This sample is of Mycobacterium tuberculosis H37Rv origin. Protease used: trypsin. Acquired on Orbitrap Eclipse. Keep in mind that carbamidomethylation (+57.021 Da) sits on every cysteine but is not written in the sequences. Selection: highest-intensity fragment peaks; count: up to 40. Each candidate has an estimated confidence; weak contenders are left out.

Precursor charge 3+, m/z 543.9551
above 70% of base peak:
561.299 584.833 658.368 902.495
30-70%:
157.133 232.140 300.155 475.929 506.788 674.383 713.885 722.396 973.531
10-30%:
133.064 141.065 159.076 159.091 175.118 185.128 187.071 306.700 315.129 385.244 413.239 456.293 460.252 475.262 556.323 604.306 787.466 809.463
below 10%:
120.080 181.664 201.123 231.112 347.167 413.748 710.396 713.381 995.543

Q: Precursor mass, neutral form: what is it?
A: In daltons, 1628.843, from (m/z − 1.00728) × 3.

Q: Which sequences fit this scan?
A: {"GEQFGVWVDRPLAR": "secure"}

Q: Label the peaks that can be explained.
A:
* 120.080 = F immonium
* 157.133 = internal LA-CO
* 159.076 = a2
* 159.091 = W immonium
* 175.118 = y1
* 185.128 = internal LA
* 187.071 = b2
* 306.700 = y5^2
* 315.129 = b3
* 413.748 = y7^2
* 456.293 = y4
* 506.788 = y8^2
* 556.323 = y9^2
* 584.833 = y10^2
* 658.368 = y11^2
* 710.396 = y6-NH3
* 713.885 = y12-NH3^2
* 722.396 = y12^2
* 809.463 = y7-NH3
* 995.543 = y8-NH3

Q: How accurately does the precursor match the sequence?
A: Calculated m/z 543.9547 implies an error of +0.7 ppm.